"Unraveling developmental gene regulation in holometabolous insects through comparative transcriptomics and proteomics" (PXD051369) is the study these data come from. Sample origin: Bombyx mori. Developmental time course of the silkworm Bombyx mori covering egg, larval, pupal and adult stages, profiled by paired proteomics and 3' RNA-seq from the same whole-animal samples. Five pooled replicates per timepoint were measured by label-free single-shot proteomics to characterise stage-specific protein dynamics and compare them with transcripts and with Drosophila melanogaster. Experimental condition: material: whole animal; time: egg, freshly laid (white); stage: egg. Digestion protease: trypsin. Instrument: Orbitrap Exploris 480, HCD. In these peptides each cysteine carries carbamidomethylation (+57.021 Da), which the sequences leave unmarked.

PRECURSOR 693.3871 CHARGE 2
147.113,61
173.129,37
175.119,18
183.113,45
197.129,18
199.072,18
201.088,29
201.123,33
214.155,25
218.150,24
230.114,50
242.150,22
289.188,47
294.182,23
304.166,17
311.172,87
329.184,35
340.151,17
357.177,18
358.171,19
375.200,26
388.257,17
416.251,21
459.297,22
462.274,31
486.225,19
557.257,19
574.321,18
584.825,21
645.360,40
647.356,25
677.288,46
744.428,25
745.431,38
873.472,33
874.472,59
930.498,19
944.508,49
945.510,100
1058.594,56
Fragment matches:
y1 +K 147.113
y2 +A 218.150
y3 +A 289.188
y4 +V 388.257
y5 +A 459.297
y6 +D 574.321
y7 +A 645.360
y8 +V 744.428
y9 +E 873.472
y10 +A 944.508
b2 +VT 201.123
b3 +Q 329.184
b2-H2O 183.113
b3-H2O 311.172
a2 173.129
internal AE 201.088
internal QL-CO 214.155
internal TQ 230.114
internal QL 242.150
internal VADA 357.177
Candidate peptides:
- VTQLAEVADAVAAK, probability 0.99
Modifications: none; Theoretical neutral mass: 1384.7562 Da; Precursor error: +2.5 ppm; Matched intensity: 54%; Bonds covered: 12 of 13; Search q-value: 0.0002; Observed mass: 1384.760 Da; Order not fixed by the main ion series: V1-T2